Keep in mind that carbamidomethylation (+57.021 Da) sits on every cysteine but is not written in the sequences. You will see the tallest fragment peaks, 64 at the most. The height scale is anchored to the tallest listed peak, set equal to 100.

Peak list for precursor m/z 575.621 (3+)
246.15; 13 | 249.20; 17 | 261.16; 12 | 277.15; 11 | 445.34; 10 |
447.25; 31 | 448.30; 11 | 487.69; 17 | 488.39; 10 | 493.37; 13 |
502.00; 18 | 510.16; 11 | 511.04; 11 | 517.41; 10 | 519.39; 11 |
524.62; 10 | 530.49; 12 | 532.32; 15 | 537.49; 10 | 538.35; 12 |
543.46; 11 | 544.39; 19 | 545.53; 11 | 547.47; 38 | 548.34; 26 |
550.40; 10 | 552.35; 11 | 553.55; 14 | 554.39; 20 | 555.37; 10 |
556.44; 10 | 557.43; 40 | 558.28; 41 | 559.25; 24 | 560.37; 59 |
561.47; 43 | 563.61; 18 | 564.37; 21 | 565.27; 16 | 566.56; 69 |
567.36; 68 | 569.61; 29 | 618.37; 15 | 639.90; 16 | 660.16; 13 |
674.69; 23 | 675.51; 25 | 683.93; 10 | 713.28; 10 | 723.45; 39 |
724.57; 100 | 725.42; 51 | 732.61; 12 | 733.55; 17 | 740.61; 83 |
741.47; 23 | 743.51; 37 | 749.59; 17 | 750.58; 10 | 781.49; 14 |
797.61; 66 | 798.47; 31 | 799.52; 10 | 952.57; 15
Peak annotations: 246.15 = b2; 261.16 = y2; 445.34 = b7²⁺; 447.25 = y4; 448.30 = y4 isotope; 502.00 = b8²⁺; 560.37 = y5; 639.90 = b10²⁺; 723.45 = y6; 740.61 = y12²⁺; 797.61 = y13²⁺
Top candidate: MNMNLRELYLADNK - 0.99
Mods: none
Formula: C73H121N21O23S2
Calculated monoisotopic mass: 1723.8386 Da
Explained intensity: 24%
Cleavages seen: 7 of 13
Order taken from the database: M3-E7, A11-D12, N13-K14

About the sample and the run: Experimental condition: run type: standard; material: synthetic tryptic peptide pool. The peptide ions were fragmented by CID; the mass spectrometer was Orbitrap Fusion ETD. Low-resolution MS/MS; allow 0.5 m/z on fragment masses. Source: synthetic peptides.